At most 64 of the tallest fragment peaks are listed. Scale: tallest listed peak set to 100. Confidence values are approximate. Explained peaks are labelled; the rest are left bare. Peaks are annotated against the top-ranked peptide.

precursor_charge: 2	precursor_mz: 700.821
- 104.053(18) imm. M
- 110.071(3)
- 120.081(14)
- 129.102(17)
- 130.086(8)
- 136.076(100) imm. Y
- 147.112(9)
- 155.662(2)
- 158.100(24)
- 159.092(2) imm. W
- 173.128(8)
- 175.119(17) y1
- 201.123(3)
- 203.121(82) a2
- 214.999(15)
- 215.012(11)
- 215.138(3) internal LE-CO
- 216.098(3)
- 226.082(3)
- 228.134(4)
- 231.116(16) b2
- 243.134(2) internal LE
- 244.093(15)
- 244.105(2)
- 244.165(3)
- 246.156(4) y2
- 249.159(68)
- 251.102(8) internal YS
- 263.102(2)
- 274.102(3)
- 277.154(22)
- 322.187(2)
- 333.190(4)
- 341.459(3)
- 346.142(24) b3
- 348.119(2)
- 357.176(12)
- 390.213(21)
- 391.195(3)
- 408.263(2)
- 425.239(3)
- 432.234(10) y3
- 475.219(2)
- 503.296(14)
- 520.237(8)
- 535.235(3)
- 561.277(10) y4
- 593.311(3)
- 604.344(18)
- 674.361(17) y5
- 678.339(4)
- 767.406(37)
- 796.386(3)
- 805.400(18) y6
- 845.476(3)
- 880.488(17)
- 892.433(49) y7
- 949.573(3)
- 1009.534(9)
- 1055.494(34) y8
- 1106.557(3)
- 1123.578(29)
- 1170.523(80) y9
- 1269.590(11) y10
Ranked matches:
  MVDYSMLEWAR: 0.99
Modifications: none
Chemical formula: C62H93N15O18S2
Theoretical neutral mass: 1399.6264 Da
Share of listed intensity explained: 53%
Backbone bonds with an ion: 10 of 10
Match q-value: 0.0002
Protein: Cytochrome D ubiquinol oxidase subunit I (NAMH_0093, B9L7C2)
Residues: 1-11
Residues whose order the peaks leave open: none
Further peaks fit a co-eluting peptide: YLNEIYTLGWK [z=2] - y1 = 147.112 | b2 = 277.154 | y2 = 333.190 | y3 = 390.213 | b3 = 391.195 | y4 = 503.296 | b4 = 520.237 | y5 = 604.344 | y6 = 767.406 | b6 = 796.386 | y7 = 880.488 | y8 = 1009.534 | y9 = 1123.578

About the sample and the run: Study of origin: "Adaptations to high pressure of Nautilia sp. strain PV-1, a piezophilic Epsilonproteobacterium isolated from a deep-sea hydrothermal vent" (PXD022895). Species sampled: Nautilia sp. PV-1. The study examines how hydrostatic pressure affects protein expression in a piezophilic, thermophilic, chemolithoautotrophic deep-sea vent bacterium. Cells were grown in a high-pressure continuous culture at high pressure (20 MPa) and low pressure, and in low-pressure batch culture, and compared by label-free spectral-counting proteomics with two biological and two technical replicates. Recorded for this sample: strain: PV-1; material: cells; genome: NZ_CP026530. For digestion, trypsin was used. The measurements were made on Q Exactive HF.